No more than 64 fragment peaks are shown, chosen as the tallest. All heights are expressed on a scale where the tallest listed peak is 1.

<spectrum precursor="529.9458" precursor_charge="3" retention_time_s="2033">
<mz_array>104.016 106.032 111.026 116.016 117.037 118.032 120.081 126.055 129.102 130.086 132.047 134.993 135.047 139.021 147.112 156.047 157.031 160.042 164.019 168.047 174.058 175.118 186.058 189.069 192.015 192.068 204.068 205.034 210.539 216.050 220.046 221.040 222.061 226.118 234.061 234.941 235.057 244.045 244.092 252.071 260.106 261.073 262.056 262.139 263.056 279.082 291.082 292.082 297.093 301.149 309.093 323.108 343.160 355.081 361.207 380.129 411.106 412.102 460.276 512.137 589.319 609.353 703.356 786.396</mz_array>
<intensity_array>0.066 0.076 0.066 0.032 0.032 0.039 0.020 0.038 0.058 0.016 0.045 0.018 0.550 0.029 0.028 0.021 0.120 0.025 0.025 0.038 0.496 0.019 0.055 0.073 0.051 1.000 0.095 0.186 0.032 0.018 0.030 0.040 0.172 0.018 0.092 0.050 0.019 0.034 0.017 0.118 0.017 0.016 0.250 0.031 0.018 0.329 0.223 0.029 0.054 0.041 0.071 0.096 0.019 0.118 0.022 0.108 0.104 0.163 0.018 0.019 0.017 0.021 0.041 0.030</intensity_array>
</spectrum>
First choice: GKDLGSLDVNEVVDK
Probability correct: 0.90
Other candidates: none
Theoretical neutral mass: 1586.8152 Da
Precursor mass error: +0.3 ppm
Order not fixed by the main ion series: G1-D3, L4-D8
Peaks accounted for: {"y1": 147.112, "y2": 262.139, "y3": 361.207, "y4": 460.276, "y5": 589.319, "y6": 703.356, "b3": 301.149, "b8": 786.396, "y1-H2O": 129.102, "y1-NH3": 130.086}

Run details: Cleavage enzyme: trypsin. Recorded on Q Exactive HF.